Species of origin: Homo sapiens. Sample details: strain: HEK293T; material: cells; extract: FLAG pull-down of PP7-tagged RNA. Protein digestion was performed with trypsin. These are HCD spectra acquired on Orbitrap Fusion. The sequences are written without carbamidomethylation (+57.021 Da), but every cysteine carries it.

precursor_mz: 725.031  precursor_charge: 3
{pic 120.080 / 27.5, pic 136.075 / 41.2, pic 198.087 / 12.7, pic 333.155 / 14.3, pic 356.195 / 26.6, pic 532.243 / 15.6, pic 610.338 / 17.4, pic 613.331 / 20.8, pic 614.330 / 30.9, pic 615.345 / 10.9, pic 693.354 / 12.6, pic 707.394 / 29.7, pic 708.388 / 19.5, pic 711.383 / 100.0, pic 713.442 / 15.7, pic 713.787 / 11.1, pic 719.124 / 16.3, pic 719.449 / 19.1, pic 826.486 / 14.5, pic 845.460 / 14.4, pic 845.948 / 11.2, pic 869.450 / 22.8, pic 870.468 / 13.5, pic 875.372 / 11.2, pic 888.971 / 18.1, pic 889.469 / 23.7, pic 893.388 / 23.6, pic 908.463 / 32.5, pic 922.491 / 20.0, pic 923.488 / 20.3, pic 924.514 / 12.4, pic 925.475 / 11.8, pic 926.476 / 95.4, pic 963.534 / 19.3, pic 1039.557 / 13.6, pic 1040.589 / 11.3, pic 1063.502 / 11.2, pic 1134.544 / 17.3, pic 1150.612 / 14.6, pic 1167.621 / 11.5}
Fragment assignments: 120.08 is F immonium, 333.16 is b3, 356.20 is y6^2+, 614.33 is y5, 711.38 is y6, 869.45 is y8, 875.37 is b9-H2O, 893.39 is b9, 908.46 is y9-H2O, 926.48 is y9, 1039.56 is y10, 1063.50 is b11, 1134.54 is b12, 1167.62 is y12
Assignment: FGQAATMEGIGAIGGTPPAFNR(+10)
Assignment confidence: 90%
Mods: a heavy SILAC label on R22 | Chemical formula: C89[13C]6H147N23[15N]4O29S | Explained intensity: 49% | Protein match: Non-POU domain-containing octamer-binding protein (NONO, Q15233) | Position in protein: 435-456 | Measured neutral mass: 2172.071 Da | Residues the ladder does not order: F1-Q3, A4-G9, G15-T16, P18-R22